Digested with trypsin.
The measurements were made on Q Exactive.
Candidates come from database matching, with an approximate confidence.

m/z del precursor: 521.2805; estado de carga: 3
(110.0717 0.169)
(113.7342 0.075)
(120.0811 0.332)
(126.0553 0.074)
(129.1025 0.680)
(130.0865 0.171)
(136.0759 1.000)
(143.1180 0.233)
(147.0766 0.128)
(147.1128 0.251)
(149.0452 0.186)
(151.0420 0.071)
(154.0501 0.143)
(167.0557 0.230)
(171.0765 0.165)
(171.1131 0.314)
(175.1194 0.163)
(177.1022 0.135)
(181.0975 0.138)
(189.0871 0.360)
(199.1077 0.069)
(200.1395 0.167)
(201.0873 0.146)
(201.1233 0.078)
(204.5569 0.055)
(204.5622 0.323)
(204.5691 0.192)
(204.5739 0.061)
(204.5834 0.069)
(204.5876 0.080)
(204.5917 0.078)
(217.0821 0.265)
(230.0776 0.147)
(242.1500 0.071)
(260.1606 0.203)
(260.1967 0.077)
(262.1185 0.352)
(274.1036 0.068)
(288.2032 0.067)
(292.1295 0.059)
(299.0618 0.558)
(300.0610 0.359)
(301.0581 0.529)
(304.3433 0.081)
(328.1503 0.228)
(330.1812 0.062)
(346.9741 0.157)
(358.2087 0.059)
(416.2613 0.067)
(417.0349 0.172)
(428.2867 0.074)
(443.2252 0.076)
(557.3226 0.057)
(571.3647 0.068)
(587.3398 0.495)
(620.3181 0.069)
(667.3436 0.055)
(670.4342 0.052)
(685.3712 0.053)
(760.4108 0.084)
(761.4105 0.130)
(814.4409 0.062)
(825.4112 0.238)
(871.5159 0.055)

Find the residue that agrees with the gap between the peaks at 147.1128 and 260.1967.
It works out to 113.0839, which fits leucine or isoleucine (L/I) (residue mass 113.0841).

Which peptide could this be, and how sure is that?
- AKQDLQYQPTELK (0.99)

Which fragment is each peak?
ion	m/z
y1-H2O	129.1025
y1-NH3	130.0865
imm Y	136.0759
y1	147.1128
b2	200.1395
y2	260.1967
int(PTE)	328.1503
b4	443.2252
y5	587.3398
b6-NH3	667.3436

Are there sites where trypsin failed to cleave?
It contains 1, located after K2.

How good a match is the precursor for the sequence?
theoretical_mz=521.2789; error=+3.1 ppm.

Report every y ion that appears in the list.
y1, y2 and y5.